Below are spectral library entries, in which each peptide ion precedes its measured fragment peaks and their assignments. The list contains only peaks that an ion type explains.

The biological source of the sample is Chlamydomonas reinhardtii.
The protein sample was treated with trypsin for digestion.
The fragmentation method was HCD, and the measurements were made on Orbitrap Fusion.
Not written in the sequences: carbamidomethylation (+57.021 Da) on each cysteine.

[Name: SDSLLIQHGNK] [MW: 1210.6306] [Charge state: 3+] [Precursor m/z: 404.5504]
MZ	Abund	Annotation
110.071	41	imm H
129.102	63	y1-H2O
130.086	42	y1-NH3
131.082	25	y2 2+
147.113	69	y1
175.071	56	a2
203.066	100	b2
314.207	28	internal SLL
318.177	38	y3
455.236	60	y4
566.264	54	y5-NH3
583.294	46	y5
696.378	65	y6
809.461	87	y7
Confidence: very high

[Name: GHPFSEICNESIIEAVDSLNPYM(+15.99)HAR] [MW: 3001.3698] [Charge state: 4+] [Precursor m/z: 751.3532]
MZ	Abund	Annotation
120.081	20	imm F
133.043	25	imm C(cam)
167.093	14	a2
175.119	16	y1
195.088	55	b2
314.171	34	internal IEA
395.686	19	y6 2+
404.123	13	internal CNE
461.202	23	internal PFSE
586.245	23	b10 2+
610.279	15	y10 2+
629.765	13	b11 2+
630.264	17	b11 2+ iso1
637.272	24	b6-H2O
655.283	51	b6
695.332	25	y12 2+
695.834	25	y12 2+ iso1
726.368	56	y6-CH4SO
740.374	17	a7
759.852	45	y13 2+
760.355	49	y13 2+ iso1
768.367	56	b7
784.397	15	y14-CH4SO 2+
790.367	100	y6
816.396	78	y14 2+
816.897	90	y14 2+ iso1
840.411	21	y7-CH4SO
872.938	20	y15 2+
904.411	44	y7
916.454	46	y16 2+
928.399	15	b8
1040.520	18	y9-CH4SO
1104.527	13	y9
1219.549	13	y10
1220.552	15	y10 iso1
1240.504	17	b11-H2O
Confidence: very high

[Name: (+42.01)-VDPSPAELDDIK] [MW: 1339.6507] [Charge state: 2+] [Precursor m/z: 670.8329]
MZ	Abund	Annotation
114.091	13	a1
147.113	10	y1
257.112	14	b2
260.196	23	y2
282.109	10	internal DPS-H2O
300.118	15	internal DPS
354.165	11	b3
450.736	71	y8 2+
490.250	14	y4
542.779	55	y10 2+
600.292	29	y11 2+
603.335	19	y5
641.275	15	internal PAELDD
732.377	20	y6
900.467	100	y8
987.499	21	y9
1084.553	18	y10
Confidence: very high

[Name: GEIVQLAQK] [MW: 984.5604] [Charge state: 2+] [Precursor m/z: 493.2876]
MZ	Abund	Annotation
129.102	17	y1-H2O
130.086	11	y1-NH3
147.113	16	y1
159.076	32	a2
185.165	32	internal IV-CO
187.072	41	b2
213.160	11	internal IV
228.134	11	internal VQ
257.161	13	y2-H2O
258.144	15	y2-NH3
272.160	8	a3
275.171	15	y2
300.155	26	b3
341.218	17	internal IVQ
346.208	29	y3
371.227	9	a4
399.224	8	b4
459.292	47	y4
570.324	29	y5-NH3
587.351	63	y5
669.393	13	y6-NH3
686.419	100	y6
799.503	54	y7
Confidence: very high